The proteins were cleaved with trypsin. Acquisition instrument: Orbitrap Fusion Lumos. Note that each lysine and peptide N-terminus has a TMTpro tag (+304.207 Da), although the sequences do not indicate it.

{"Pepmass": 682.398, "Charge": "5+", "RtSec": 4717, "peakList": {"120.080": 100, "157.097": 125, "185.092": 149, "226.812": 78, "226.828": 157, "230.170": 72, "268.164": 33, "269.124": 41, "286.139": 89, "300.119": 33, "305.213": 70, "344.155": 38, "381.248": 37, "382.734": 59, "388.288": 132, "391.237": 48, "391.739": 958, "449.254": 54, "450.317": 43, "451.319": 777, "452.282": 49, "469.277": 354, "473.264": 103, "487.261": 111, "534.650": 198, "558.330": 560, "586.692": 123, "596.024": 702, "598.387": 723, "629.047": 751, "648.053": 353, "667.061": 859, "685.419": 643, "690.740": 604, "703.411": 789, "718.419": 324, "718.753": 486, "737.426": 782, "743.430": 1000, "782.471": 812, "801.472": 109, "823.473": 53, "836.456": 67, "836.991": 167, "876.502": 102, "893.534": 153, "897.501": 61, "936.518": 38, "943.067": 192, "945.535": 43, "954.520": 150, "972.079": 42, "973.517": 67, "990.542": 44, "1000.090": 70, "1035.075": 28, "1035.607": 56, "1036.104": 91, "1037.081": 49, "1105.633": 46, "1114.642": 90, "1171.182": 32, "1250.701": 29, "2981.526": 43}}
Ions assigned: 451.319 (y1) | 598.387 (y2) | 685.419 (y3) | 782.471 (y4) | 391.739 (y4^2) | 897.501 (y5) | 449.254 (y5^2) | 954.520 (y6) | 452.282 (b1) | 836.456 (b5) | 973.517 (b6) | 487.261 (b6^2) | 703.411 (b7^2) | 469.277 (b7^3) | 801.472 (b9^2) | 534.650 (b9^3) | 836.991 (b10^2) | 558.330 (b10^3) | 893.534 (b11^2) | 596.024 (b11^3) | 943.067 (b12^2) | 629.047 (b12^3) | 648.053 (b13^3) | 1000.090 (b14^2) | 667.061 (b14^3) | 1035.607 (b15^2) | 690.740 (b15^3) | 1114.642 (b17^2) | 743.430 (b17^3) | 1171.182 (b18^2) | 382.734 (y4-18^2) | 1105.633 (b17-18^2) | 157.097 (internal-VG) | 185.092 (internal-PS) | 268.164 (internal-PVA) | 286.139 (internal-IGD) | 300.119 (internal-DPS) | 381.248 (internal-PVAL) | 120.080 (imm F) | 305.213 (tag ion) | 1036.104 (b15^2 isotope)
Proposed peptide: FQQAGHKPVALVGGATGLIGDPSFK
P(correct): 0.99
Molecular formula: C138[13C]21H254N34[15N]6O41
Calculated monoisotopic mass: 3406.9547 Da
Matched intensity: 81%
Backbone bonds with an ion: 19 of 24
Precursor neutral mass: 3406.954 Da
Order not fixed by the main ion series: Q2-G5, P8-V9, T16-G17